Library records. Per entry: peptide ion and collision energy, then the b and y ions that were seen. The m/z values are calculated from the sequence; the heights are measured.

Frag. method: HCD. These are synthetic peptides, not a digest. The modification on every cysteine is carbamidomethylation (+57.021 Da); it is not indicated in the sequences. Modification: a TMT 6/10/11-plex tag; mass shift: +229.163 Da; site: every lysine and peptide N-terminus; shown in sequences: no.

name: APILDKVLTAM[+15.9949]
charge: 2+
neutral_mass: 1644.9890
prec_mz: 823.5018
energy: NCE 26
Mz: [166.053, 237.090, 301.207, 338.138, 451.222, 511.344, 548.860, 550.291, 598.394, 624.428, 654.936, 673.402, 705.460, 739.455, 740.979, 907.548, 1022.575, 1135.659, 1195.781, 1308.865, 1345.796]
y: [5, 4, 66, 4, 3, 6, 6, 2, 23, 7, 65, 27, 63, 45, 100, 36, 7, 3, 4, 6, 51]
assignment: ["y1", "y2", "b1", "y3", "y4", "b3", "b6^2", "y5", "b7^2", "b4", "b8^2", "y10^2", "b9^2", "b5", "b10^2", "y6", "y7", "y8", "b7", "b8", "y10"]

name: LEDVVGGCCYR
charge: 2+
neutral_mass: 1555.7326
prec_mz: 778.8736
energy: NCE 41
Mz: [175.119, 338.182, 343.254, 472.297, 498.213, 587.324, 658.244, 686.392, 715.265, 772.286, 785.461, 842.482, 871.355, 899.504, 970.423, 1059.534, 1085.450, 1214.493, 1382.628]
y: [44, 9, 23, 18, 8, 100, 4, 45, 5, 11, 16, 12, 12, 11, 42, 4, 13, 12, 4]
assignment: ["y1", "y2", "b1", "b2", "y3", "b3", "y4", "b4", "y5", "y6", "b5", "b6", "y7", "b7", "y8", "b8", "y9", "y10", "b10"]

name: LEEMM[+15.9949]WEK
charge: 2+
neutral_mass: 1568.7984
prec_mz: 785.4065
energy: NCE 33
Mz: [343.254, 376.276, 472.297, 505.318, 601.339, 691.398, 732.380, 838.433, 879.415, 969.474, 1065.495, 1098.516, 1194.537, 1227.559]
y: [68, 100, 65, 45, 70, 41, 43, 8, 14, 9, 8, 10, 11, 16]
assignment: ["b1", "y1", "b2", "y2", "b3", "y3", "b4", "y4", "b5", "y5", "b6", "y6", "b7", "y7"]

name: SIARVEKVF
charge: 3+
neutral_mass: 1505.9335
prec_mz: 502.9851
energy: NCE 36
Mz: [166.086, 265.155, 317.202, 329.216, 378.750, 430.286, 443.271, 501.323, 503.816, 539.335, 595.877, 622.413, 751.455, 850.524, 885.536]
y: [29, 11, 35, 60, 5, 100, 48, 78, 5, 16, 32, 89, 75, 68, 29]
assignment: ["y1", "y2", "b1", "b4^2", "b5^2", "b2", "b6^2", "b3", "y6^2", "y7^2", "y8^2", "y3", "y4", "y5", "b6"]

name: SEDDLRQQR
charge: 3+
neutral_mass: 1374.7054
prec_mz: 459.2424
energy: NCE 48
Mz: [175.119, 303.178, 317.202, 350.714, 431.236, 446.245, 561.272, 676.299]
y: [100, 19, 27, 58, 46, 25, 37, 45]
assignment: ["y1", "y2", "b1", "y5^2", "y3", "b2", "b3", "b4"]

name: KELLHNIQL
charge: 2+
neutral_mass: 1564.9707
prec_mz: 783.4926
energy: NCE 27
Mz: [260.160, 471.823, 487.287, 540.352, 587.428, 597.374, 624.346, 653.916, 716.471, 717.945, 737.430, 829.555, 850.515, 942.639, 979.557, 1079.698, 1193.741, 1306.825]
y: [5, 2, 2, 21, 2, 64, 8, 100, 3, 88, 2, 5, 1, 9, 1, 4, 1, 2]
assignment: ["y2", "b4^2", "y4", "b5^2", "b1", "b6^2", "y5", "b7^2", "b2", "b8^2", "y6", "b3", "y7", "b4", "y8", "b5", "b6", "b7"]

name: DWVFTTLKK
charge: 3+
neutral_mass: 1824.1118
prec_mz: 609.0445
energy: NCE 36
Mz: [345.197, 367.270, 376.276, 423.812, 474.336, 524.860, 531.276, 598.394, 630.345, 647.929, 725.429, 733.534, 740.968, 777.413, 846.618, 878.461, 947.665, 979.509, 1048.713, 1092.593, 1195.781]
y: [100, 12, 47, 16, 22, 30, 51, 69, 55, 40, 24, 18, 64, 25, 11, 12, 14, 9, 15, 5, 19]
assignment: ["b1", "y2^2", "y1", "y3^2", "y4^2", "y5^2", "b2", "y6^2", "b3", "y7^2", "b8^2", "y2", "y8^2", "b4", "y3", "b5", "y4", "b6", "y5", "b7", "y6"]

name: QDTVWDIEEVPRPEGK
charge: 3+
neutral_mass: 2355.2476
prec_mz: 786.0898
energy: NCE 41
Mz: [330.200, 358.229, 376.276, 408.250, 433.297, 456.777, 473.256, 506.311, 562.340, 570.832, 574.303, 635.354, 659.393, 673.372, 691.896, 842.449, 849.438, 859.451, 891.983, 912.546, 942.507, 962.486, 974.478, 1000.020, 1011.615, 1087.562, 1140.657, 1216.605, 1269.700, 1345.647, 1382.784, 1444.716, 1497.811, 1683.890]
y: [7, 45, 54, 2, 45, 20, 96, 44, 12, 18, 65, 5, 100, 72, 39, 15, 3, 15, 3, 22, 9, 3, 91, 9, 14, 13, 8, 13, 10, 11, 12, 3, 9, 9]
assignment: ["y4^2", "b1", "y1", "y5^2", "y2", "y6^2", "b2", "y7^2", "y3", "y8^2", "b3", "y9^2", "y4", "b4", "y10^2", "y12^2", "b12^2", "b5", "y13^2", "y6", "y14^2", "b14^2", "b6", "y15^2", "y7", "b7", "y8", "b8", "y9", "b9", "y10", "b10", "y11", "y12"]

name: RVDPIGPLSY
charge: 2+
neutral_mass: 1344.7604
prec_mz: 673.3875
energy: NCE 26
Mz: [182.081, 269.113, 386.271, 405.755, 434.266, 479.250, 482.793, 485.340, 536.271, 539.335, 582.851, 600.367, 746.408, 810.503, 867.525, 1077.662, 1164.694]
y: [4, 9, 2, 4, 5, 10, 11, 3, 16, 38, 51, 100, 76, 19, 17, 11, 3]
assignment: ["y1", "y2", "b1", "b5^2", "b6^2", "y4", "b7^2", "b2", "y5", "b8^2", "b9^2", "b3", "y7", "b5", "b6", "b8", "b9"]

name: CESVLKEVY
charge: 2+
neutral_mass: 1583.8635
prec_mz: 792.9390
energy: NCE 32
Mz: [390.201, 519.243, 588.347, 606.275, 652.868, 702.402, 705.344, 767.450, 818.428, 880.534, 979.603, 1066.635, 1195.677]
y: [17, 24, 29, 19, 100, 78, 28, 22, 26, 23, 8, 18, 14]
assignment: ["b1", "b2", "b6^2", "b3", "b7^2", "b8^2", "b4", "y4", "b5", "y5", "y6", "y7", "y8"]

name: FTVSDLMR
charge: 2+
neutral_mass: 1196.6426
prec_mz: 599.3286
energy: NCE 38
Mz: [175.119, 306.159, 377.239, 419.243, 478.286, 534.270, 577.355, 621.302, 664.387, 720.371, 779.414, 821.419, 892.498, 1023.538]
y: [73, 7, 24, 99, 20, 3, 15, 6, 8, 6, 100, 17, 22, 8]
assignment: ["y1", "y2", "b1", "y3", "b2", "y4", "b3", "y5", "b4", "y6", "b5", "y7", "b6", "b7"]

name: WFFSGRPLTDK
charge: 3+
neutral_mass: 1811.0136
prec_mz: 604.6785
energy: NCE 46
Mz: [376.276, 401.747, 416.250, 491.303, 505.774, 508.309, 551.825, 554.300, 563.318, 592.350, 625.359, 698.893, 705.434, 710.386, 718.880, 797.418, 802.487, 854.440, 1396.779]
y: [100, 2, 79, 30, 6, 2, 2, 2, 77, 49, 3, 4, 18, 32, 5, 15, 36, 14, 1]
assignment: ["y1", "y5^2", "b1", "y2", "b6^2", "y7^2", "y8^2", "b7^2", "b2", "y3", "y9^2", "y10^2", "y4", "b3", "b10^2", "b4", "y5", "b5", "y10"]